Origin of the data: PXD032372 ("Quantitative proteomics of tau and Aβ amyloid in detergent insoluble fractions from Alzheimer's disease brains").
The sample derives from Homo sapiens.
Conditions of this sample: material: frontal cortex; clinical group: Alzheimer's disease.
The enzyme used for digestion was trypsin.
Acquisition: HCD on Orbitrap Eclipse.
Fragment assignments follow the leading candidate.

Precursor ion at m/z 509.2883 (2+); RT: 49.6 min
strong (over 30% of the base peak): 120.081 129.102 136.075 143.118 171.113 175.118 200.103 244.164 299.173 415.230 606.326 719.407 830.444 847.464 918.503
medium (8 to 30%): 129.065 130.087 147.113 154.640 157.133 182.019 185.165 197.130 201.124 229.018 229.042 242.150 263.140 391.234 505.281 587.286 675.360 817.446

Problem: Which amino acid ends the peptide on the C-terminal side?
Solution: The residue is lysine (K).

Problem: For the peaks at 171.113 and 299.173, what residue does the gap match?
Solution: The difference is 128.060, which corresponds to glutamine (Q), residue mass 128.059.

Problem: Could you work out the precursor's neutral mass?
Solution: Multiplying (m/z − 1.00728) by 2 gives a neutral mass of 1016.562 Da.

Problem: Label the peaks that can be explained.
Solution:
mz,ion
120.081,F immonium
129.102,y1-H2O
130.087,y1-NH3
143.118,a2
147.113,y1
171.113,b2
200.103,internal AQ
242.150,internal QL
244.164,y2
299.173,b3
391.234,y3
415.230,y7-H2O 2+
505.281,y4
606.326,y5
719.407,y6
830.444,y7-NH3
847.464,y7
918.503,y8

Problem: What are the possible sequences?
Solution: VAQLTNFPK, probability 99%

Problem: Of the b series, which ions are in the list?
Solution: b2 and b3.